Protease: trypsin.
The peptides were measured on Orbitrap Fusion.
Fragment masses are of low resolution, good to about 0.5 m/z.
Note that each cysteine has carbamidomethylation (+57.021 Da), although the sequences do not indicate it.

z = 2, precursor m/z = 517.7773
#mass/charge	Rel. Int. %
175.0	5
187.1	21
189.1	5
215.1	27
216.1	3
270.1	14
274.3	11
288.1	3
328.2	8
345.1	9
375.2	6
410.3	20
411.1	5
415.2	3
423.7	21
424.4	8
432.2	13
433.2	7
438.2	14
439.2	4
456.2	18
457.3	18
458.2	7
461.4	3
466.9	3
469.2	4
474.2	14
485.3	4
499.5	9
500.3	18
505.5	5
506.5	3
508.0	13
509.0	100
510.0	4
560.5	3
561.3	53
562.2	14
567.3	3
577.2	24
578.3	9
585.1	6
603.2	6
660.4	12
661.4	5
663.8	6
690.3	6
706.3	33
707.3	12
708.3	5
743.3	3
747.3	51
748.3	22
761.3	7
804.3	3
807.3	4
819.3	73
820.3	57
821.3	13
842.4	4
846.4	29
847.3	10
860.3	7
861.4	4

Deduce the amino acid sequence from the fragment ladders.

The precursor appears at m/z 517.7773 with charge 2+; its neutral mass is 1033.540 Da.

The y series goes from the C-terminus, and its starting value is water plus a proton (19.018):
y1 175.0: +156.0 = R
y2 274.3: +99.3 = V
y3 345.1: +70.8 = A
y4 432.2: +87.1 = S
y5 561.3: +129.1 = E
y6 660.4: +99.1 = V
y7 747.3: +86.9 = S
y8 846.4: +99.1 = V
Final y -> MH+: 188.1 = a gap that could be G + M, or S + T

The b series goes from the N-terminus, and its starting value is a proton (1.007):
b2 189.1: +188.1 = a gap that could be G + M, or S + T
b3 288.1: +99.0 = V
b4 375.2: +87.1 = S
b5 474.2: +99.0 = V
b6 603.2: +129.0 = E
b7 690.3: +87.1 = S
b8 761.3: +71.0 = A
b9 860.3: +99.0 = V
Going from the last b ion to the whole peptide (MH+ minus water): 156.2 = R

Result: [gap 188.1]VSVESAVR, incomplete where a mass is shown.

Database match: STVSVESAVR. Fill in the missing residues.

The gap of 188.1 is ST, calculated 188.080.
Whole peptide: calculated 1033.540 Da, measured 1033.540.

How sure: 0.99
Explained peaks:
175.0	y(1)
189.1	b(2)
270.1	b(3)-H2O
274.3	y(2)
288.1	b(3)
328.2	y(3)-NH3
345.1	y(3)
375.2	b(4)
423.7	y(8)++
432.2	y(4)
456.2	b(5)-H2O
474.2	b(5)
509.0	precursor-H2O++
561.3	y(5)
562.2	y(5) M+1
603.2	b(6)
660.4	y(6)
661.4	y(6) M+1
690.3	b(7)
743.3	b(8)-H2O
747.3	y(7)
748.3	y(7) M+1
761.3	b(8)
842.4	b(9)-H2O
846.4	y(8)
847.3	y(8) M+1
860.3	b(9)
861.4	b(9) M+1